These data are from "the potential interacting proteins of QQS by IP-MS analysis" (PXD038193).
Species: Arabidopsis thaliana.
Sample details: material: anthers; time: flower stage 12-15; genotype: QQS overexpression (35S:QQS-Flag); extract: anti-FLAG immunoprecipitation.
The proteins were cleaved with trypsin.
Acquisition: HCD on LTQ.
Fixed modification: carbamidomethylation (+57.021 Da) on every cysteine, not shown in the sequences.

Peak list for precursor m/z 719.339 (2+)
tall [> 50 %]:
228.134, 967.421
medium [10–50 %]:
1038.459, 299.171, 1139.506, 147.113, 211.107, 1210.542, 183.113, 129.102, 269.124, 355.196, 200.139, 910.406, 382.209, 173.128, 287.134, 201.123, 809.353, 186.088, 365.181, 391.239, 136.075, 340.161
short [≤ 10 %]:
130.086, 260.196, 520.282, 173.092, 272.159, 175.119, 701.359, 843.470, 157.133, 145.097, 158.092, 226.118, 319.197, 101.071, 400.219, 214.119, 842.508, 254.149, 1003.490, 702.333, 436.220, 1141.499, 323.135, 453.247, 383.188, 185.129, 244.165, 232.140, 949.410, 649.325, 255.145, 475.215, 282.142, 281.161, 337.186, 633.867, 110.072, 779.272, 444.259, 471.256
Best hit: LNATAGTCEEMIK
Chance of being right: 50%
Alternative assignments: LNATAGTCEEMLK (50%)
Annotation, taking the likeliest candidate:
- y1-H2O, 129.102
- y1-NH3, 130.086
- AT-CO internal, 145.097
- y1, 147.113
- NA-CO internal, 158.092
- AT internal, 173.092
- NA internal, 186.088
- a2, 200.139
- b2-NH3, 211.107
- b2, 228.134
- y2, 260.196
- NAT-H2O internal, 269.124
- b3-H2O, 281.161
- b3-NH3, 282.142
- NAT internal, 287.134
- b3, 299.171
- b4-H2O, 382.209
- b4-NH3, 383.188
- y3, 391.239
- b4, 400.219
- b5-H2O, 453.247
- b5, 471.256
- y4, 520.282
- y5, 649.325
- y6, 809.353
- y7, 910.406
- y8-H2O, 949.410
- y8, 967.421
- y9, 1038.459
- y10, 1139.506
- y11, 1210.542